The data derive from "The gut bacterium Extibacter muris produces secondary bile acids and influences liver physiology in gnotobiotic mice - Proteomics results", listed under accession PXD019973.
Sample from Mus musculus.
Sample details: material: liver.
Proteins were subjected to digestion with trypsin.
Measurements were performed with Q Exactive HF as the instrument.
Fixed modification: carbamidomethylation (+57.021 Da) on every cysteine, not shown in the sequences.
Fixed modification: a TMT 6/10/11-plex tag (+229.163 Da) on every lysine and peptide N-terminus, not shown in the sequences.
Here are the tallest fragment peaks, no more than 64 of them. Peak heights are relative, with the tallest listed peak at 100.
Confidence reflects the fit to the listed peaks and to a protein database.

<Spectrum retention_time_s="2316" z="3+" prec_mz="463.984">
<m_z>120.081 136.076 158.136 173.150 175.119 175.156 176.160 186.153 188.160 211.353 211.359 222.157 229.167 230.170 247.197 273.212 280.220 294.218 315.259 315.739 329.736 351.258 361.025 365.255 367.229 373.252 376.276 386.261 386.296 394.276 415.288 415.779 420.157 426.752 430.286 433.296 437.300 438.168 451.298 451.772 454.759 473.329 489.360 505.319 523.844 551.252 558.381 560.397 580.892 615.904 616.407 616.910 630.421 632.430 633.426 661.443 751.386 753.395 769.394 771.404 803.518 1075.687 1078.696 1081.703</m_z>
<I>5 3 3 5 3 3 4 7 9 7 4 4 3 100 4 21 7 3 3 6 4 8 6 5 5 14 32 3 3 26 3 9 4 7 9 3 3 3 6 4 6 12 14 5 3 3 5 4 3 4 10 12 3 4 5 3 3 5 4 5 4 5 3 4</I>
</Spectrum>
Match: KAATALK
Chance of being right: 0.99
Modifications: only the fixed ones
Elemental formula: C55[13C]12H119N12[15N]3O15
Explained intensity: 37%
Backbone bonds with an ion: 6 of 6
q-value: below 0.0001
Source protein: Protein disulfide-isomerase A6 (Pdia6, Q922R8)
Residues: 67-73
Taxon: Mus musculus
Precursor neutral mass: 1388.930 Da
Fragment matches: {"376.276": "y1", "489.360": "y2", "560.397": "y3", "661.443": "y4", "803.518": "y6", "294.218": "b1++", "329.736": "b2++", "365.255": "b3++", "415.779": "b4++", "451.298": "b5++", "230.170": "tag ion"}